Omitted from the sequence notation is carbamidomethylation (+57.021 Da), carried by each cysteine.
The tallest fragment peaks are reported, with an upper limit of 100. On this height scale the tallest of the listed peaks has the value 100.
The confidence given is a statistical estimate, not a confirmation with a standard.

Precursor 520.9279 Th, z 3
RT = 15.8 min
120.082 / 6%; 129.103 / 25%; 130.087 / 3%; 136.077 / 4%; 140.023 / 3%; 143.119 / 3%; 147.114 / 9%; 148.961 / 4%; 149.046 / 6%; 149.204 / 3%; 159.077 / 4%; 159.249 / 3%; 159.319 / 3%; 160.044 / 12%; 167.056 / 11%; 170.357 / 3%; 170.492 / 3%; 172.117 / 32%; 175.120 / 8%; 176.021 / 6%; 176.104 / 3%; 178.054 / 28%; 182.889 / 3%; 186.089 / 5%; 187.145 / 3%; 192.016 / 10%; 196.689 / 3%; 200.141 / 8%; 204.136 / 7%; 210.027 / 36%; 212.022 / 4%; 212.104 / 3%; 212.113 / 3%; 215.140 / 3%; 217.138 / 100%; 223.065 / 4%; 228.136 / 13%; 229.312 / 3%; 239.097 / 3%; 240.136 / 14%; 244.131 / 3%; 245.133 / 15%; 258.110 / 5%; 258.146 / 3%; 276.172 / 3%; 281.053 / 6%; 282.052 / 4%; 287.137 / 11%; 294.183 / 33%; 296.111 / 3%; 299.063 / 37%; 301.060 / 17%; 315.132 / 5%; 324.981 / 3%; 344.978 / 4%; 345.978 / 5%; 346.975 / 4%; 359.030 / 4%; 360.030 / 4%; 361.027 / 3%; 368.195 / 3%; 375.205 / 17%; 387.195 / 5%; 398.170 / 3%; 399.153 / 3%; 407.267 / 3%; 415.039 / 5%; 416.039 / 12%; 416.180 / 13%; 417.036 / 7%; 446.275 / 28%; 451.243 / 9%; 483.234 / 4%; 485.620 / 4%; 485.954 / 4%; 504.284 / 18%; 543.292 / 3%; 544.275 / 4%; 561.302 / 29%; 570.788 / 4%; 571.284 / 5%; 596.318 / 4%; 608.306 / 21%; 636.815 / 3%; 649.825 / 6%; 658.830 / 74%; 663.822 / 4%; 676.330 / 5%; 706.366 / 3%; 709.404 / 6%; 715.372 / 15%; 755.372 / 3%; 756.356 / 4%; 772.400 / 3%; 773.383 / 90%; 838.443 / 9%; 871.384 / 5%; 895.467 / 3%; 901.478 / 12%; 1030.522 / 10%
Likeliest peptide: MITGQEKPDN[Deamidated]GTIR, probability 99%
Modified residues: deamidation on N10
Elemental formula: C64H109N19O24S
Error: +0.3 ppm
Bonds covered: 10 of 13
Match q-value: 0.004
Order not shown by the fragments: G4-Q5, G11-I13
Peak annotations:
159.077 → internal TG
175.120 → y(1)
186.089 → internal GQ
187.145 → internal IT-28
215.140 → internal IT
217.138 → a(2)
240.136 → internal EK-18
245.133 → b(2)
258.110 → internal QE
258.146 → internal EK
287.137 → internal TGQ
315.132 → internal GQE
387.195 → y(7)^2+
416.180 → internal TGQE
446.275 → y(4)
451.243 → y(8)^2+
543.292 → y(5)-18
544.275 → y(5)-17
561.302 → y(5)
570.788 → y(10)-18^2+
571.284 → y(10)-17^2+
608.306 → y(11)^2+
649.825 → y(12)-18^2+
658.830 → y(12)^2+
676.330 → y(6)
706.366 → y(13)-18^2+
715.372 → y(13)^2+
755.372 → y(7)-18
756.356 → y(7)-17
773.383 → y(7)
901.478 → y(8)
1030.522 → y(9)

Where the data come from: Source organism: Candidatus Kuenenia stuttgartensis. Experimental condition: run type: fraction series; strain: CSTR1; material: cell extract; extract: size exclusion fraction F17 (0.5 mL); fraction: F17. The digestion used trypsin. The instrument was Orbitrap Fusion, and the fragmentation method was HCD.